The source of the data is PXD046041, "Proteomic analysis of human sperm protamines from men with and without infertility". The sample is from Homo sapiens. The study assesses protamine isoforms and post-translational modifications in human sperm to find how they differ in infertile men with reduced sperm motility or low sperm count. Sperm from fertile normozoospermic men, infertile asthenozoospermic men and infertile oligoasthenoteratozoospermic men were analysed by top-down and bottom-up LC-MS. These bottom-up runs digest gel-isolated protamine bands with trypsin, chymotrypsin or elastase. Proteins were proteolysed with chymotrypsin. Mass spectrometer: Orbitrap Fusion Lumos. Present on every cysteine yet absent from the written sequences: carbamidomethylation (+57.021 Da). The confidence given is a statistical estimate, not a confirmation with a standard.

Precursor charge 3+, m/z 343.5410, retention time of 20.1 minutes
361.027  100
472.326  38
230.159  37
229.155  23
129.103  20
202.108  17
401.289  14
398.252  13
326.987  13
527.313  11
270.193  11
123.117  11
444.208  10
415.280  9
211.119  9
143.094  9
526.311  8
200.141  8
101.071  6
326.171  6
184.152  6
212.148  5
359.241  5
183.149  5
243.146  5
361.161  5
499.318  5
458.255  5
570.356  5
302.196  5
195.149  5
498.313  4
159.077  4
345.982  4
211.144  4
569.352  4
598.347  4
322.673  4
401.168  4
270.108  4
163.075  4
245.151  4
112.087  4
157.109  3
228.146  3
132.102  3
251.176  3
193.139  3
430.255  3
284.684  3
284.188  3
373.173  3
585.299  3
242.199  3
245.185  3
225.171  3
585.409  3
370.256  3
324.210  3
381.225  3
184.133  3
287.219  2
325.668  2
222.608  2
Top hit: AKEDLARLL
P(correct): 90%
Runners-up: none close
Modified residues: none
Chemical formula: C45H81N13O14
Calculated monoisotopic mass: 1027.6026 Da
Precursor mass error: -1.4 ppm
Share of listed intensity explained: 16%
Measured neutral mass: 1027.601 Da
Termini: one end was not made by the enzyme
Order taken from the database: A1-K2, E3-D4
Peak identities: 472.326 = y4, 401.289 = y3, 444.208 = b4, 200.141 = b2, 112.087 = imm(R-NH3), 132.102 = y1, 245.185 = y2, 585.409 = y5, 222.608 = b4²⁺